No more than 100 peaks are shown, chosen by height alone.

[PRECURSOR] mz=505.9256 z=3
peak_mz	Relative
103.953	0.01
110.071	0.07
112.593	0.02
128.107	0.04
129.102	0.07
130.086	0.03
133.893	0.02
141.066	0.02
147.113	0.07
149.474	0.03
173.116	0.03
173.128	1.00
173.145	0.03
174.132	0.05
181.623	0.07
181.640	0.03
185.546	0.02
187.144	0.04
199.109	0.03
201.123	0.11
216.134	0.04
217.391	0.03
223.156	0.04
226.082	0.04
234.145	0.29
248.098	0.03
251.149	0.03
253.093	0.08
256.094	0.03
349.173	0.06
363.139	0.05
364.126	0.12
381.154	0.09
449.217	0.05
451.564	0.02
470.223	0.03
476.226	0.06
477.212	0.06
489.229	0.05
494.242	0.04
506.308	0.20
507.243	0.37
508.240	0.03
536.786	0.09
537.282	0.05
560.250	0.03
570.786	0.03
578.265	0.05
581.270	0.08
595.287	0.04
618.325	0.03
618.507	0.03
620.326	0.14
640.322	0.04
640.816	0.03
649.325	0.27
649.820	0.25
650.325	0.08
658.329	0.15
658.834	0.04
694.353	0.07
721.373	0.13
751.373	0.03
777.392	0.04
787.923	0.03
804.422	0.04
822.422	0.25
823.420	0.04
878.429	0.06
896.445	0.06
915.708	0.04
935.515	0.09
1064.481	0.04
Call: SIQDHITTIGTDSK, 0.99
Modifications: none | Formula: C63H106N18O25 | Calculated monoisotopic mass: 1514.7577 Da | Precursor mass error: -1.8 ppm | Share of listed intensity explained: 65% | Bond coverage: 9 of 13 | From protein: WD-40 repeat-containing protein MSI4 (MSI4, O22607) | Position in protein: 248-261 | Observed mass: 1514.755 Da | Residues whose order the peaks leave open: S1-I2, Q3-D4, I9-T11
Explained peaks:
110.07	immonium H
129.10	y_1-H2O
130.09	y_1-NH3
147.11	y_1
173.13	a_2
174.13	a_2 isotope
201.12	b_2
216.13	y_2-H2O
223.16	internal HI-CO
234.15	y_2
251.15	internal HI
253.09	internal DH
349.17	y_3
381.15	internal QDH
489.23	y_5-H2O
536.79	y_10^2+
581.27	b_5
620.33	y_6
649.33	y_12-H2O^2+
649.82	y_12-H2O^2+ isotope
650.33	y_12-H2O^2+ 2nd isotope
658.33	y_12^2+
658.83	y_12^2+ isotope
694.35	b_6
721.37	y_7
777.39	b_7-H2O
822.42	y_8
823.42	y_8 isotope
878.43	b_8-H2O
896.45	b_8
935.52	y_9

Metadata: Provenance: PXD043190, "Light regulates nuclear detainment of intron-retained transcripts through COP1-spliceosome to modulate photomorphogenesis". Source organism: Arabidopsis thaliana. Digestion protease: trypsin. Peptides were fragmented with HCD and the spectra were recorded on Orbitrap Fusion.